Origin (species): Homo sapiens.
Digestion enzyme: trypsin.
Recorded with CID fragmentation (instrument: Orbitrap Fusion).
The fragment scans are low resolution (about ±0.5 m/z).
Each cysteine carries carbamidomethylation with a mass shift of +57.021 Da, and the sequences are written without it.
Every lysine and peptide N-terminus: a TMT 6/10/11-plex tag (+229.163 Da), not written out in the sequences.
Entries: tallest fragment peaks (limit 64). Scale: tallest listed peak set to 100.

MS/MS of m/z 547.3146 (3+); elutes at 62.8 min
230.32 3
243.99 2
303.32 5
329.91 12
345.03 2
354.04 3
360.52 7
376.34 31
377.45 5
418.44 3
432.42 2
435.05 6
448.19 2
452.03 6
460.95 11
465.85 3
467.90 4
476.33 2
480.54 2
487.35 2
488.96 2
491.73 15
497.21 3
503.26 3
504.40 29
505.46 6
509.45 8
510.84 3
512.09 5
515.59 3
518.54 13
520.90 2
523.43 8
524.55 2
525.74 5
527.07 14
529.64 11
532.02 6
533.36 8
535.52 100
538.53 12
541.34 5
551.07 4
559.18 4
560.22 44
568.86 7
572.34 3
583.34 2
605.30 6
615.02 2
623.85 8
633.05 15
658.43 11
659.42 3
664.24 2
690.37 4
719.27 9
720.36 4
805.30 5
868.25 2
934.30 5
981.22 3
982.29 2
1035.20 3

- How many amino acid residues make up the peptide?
  A total of 10 residues.

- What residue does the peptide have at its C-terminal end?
  Lysine, symbol K.

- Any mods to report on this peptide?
  Nope.

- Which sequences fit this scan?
    ILAYDETTQK [very strong, 99%]

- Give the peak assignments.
  376.34 = y(1), 504.40 = y(2), 605.30 = y(3), 418.44 = y(5) 2+, 690.37 = b(4), 518.54 = b(7) 2+, 568.86 = b(8) 2+, 633.05 = b(9) 2+, 560.22 = b(8)-H2O 2+, 623.85 = b(9)-H2O 2+, 377.45 = y(1) isotope, 505.46 = y(2) isotope